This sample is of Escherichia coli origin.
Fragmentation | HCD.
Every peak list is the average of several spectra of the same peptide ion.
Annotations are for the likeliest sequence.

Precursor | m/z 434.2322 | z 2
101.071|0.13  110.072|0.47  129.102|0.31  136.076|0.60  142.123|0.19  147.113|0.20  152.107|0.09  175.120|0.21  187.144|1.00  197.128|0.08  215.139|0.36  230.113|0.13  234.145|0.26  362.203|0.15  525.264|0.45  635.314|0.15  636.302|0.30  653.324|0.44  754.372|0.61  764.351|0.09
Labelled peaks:
147.11	y1 +K
234.15	y2 +S
362.20	y3 +Q
525.26	y4 +Y
653.32	y5 +Q
754.37	y6 +T
215.14	b2 +LT
129.10	y1-H2O
635.31	y5-H2O
636.30	y5-NH3
197.13	b2-H2O
187.14	a2
230.11	internal TQ
101.07	Q immonium
136.08	Y immonium
First choice: LTQYQSK, 99%
Mods: none | Molecular formula: C38H62N10O13 | Explained intensity: 83% | Protein: Phosphoserine phosphatase (serB, P0AGB0) | Position in protein: 52-58 | Species: Escherichia coli